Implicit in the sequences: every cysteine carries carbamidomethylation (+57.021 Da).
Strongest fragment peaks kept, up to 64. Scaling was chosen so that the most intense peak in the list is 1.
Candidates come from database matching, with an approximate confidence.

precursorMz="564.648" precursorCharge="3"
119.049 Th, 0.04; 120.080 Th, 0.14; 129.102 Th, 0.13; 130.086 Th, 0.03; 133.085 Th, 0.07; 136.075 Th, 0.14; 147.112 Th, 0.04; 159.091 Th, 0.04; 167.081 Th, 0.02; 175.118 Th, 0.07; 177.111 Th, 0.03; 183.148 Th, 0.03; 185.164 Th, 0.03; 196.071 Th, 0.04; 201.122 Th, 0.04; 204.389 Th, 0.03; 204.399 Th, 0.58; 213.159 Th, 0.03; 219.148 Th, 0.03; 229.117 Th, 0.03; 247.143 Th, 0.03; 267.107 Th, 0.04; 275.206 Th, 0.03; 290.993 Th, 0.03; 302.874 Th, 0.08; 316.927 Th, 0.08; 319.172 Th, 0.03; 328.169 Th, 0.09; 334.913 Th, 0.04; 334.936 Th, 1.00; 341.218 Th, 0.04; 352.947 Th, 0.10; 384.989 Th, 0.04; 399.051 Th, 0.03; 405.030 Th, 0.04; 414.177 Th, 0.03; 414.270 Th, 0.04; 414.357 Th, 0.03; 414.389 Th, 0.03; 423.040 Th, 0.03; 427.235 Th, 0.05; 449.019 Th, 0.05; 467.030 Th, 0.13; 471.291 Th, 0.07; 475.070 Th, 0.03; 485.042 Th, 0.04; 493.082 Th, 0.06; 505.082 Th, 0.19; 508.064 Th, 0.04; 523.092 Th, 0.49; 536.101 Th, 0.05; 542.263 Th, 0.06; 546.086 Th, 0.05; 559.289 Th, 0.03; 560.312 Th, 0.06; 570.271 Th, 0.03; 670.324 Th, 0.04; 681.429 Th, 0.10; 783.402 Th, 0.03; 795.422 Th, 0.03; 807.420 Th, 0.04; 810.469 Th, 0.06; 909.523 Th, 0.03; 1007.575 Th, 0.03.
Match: [+26.0157]-MGLVDQLVEPLGPGIK
How sure: 0.40
Observed mass: 1690.922 Da
Marked peaks: {"y1-H2O": 129.102, "y7": 681.429, "b3": 328.169, "y5": 471.291, "b5": 542.263, "y8": 810.469, "b4": 427.235, "b6": 670.324, "y1": 147.112, "y4": 414.270, "y7 2+": 341.218, "b7": 783.402, "y1-NH3": 130.086}

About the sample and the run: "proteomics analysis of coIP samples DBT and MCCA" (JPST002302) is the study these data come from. Organism: Mus musculus. Sample details: treatment: anti-DBT antibody pull-down. Protease: trypsin. Tandem mass spectra were obtained on Q Exactive by means of HCD fragmentation.